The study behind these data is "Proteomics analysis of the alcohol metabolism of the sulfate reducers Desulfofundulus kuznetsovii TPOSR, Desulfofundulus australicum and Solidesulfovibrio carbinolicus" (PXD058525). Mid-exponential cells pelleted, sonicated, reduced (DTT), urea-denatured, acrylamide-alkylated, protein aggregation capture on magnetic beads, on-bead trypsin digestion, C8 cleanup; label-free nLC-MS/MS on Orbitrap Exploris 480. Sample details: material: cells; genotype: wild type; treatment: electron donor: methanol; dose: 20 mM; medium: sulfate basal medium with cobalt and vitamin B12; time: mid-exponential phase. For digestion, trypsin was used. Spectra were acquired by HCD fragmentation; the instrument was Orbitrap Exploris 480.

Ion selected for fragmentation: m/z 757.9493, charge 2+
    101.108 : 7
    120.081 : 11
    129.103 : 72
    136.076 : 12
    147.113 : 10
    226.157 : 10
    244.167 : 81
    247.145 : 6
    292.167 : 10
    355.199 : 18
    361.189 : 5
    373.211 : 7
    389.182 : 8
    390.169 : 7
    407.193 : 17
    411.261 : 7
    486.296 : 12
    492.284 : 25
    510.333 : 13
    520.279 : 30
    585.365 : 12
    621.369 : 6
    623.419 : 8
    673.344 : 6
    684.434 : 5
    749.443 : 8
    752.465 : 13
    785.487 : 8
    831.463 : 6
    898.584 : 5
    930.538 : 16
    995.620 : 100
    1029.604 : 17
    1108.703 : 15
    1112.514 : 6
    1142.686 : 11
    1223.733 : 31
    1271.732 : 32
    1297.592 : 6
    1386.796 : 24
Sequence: KYDLPLTVVIEPK - 0.99
Theoretical neutral mass: 1513.8756 Da | Matched intensity: 91% | Cleavages seen: 11 of 12 | Protein: Leucine--tRNA ligase (leuS, A0A4P6HP58) | Observed mass: 1513.884 Da | Order not fixed by the main ion series: P5-L6
Peak labels:
* 101.108 = a1
* 129.103 = y1-H2O
* 136.076 = Imm-Y
* 147.113 = y1
* 226.157 = y2-H2O
* 244.167 = y2
* 292.167 = b2
* 355.199 = y3-H2O
* 373.211 = y3
* 389.182 = b3-H2O
* 390.169 = b3-NH3
* 407.193 = b3
* 411.261 = internal PLTV
* 486.296 = y4
* 492.284 = a4
* 510.333 = internal PLTVV
* 520.279 = b4
* 585.365 = y5
* 623.419 = internal PLTVVI
* 684.434 = y6
* 749.443 = precursor-NH3 2+
* 785.487 = y7
* 831.463 = b7
* 930.538 = b8
* 995.620 = y9
* 1029.604 = b9
* 1108.703 = y10
* 1142.686 = b10
* 1223.733 = y11
* 1271.732 = b11
* 1386.796 = y12